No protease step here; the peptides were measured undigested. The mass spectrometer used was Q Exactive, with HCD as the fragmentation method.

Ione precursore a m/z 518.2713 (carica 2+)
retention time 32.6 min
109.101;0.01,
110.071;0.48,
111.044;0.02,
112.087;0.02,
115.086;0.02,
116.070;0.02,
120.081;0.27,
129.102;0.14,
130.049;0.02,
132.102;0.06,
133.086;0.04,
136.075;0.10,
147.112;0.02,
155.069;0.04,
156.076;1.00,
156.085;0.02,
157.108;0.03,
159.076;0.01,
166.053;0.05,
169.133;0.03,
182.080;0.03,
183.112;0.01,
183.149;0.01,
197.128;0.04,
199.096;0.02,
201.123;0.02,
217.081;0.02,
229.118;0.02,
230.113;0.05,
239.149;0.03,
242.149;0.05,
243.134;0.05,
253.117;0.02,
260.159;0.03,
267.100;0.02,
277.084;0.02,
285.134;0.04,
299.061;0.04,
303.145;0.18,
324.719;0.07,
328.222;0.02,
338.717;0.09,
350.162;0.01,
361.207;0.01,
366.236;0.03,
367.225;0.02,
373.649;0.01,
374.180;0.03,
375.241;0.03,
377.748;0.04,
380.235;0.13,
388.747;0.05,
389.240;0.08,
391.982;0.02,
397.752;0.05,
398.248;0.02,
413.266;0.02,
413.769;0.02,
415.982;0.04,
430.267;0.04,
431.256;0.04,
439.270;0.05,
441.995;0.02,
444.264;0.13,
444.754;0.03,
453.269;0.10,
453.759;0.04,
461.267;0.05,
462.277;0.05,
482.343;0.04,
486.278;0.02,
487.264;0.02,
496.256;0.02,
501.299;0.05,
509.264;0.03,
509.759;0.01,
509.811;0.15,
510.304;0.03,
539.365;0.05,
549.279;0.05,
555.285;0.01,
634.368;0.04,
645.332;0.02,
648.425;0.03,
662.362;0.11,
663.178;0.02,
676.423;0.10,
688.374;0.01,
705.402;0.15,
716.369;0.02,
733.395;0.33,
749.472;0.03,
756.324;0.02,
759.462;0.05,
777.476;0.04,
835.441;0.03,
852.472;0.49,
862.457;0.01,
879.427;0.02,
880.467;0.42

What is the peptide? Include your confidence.
RTYAGLAFH, probability 0.99

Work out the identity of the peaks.
156.08 y(1) | 303.15 y(2) | 374.18 y(3) | 487.26 y(4) | 879.43 y(8) | 549.28 b(5) | 662.36 b(6) | 733.40 b(7) | 880.47 b(8) | 285.13 y(2)-H2O | 645.33 b(6)-NH3 | 716.37 b(7)-NH3 | 862.46 b(8)-H2O | 634.37 a(6) | 705.40 a(7) | 852.47 a(8) | 509.26 p-H2O^2 | 509.76 p-NH3^2 | 242.15 internal AGL | 110.07 immonium H | 112.09 immonium R-NH3 | 120.08 immonium F | 136.08 immonium Y

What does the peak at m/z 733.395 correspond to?
The peak at m/z 733.395 is assigned to b(7), which represents the first 7 residues (RTYAGLA), charge 1+.

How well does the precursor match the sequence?
The theoretical value, m/z 518.2722, yields a relative error of -1.7 ppm.

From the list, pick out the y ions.
y1, y2, y3, y4 and y8.

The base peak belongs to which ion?
The peak at m/z 156.076 belongs to y(1), i.e. the last residue (H), charge 1+.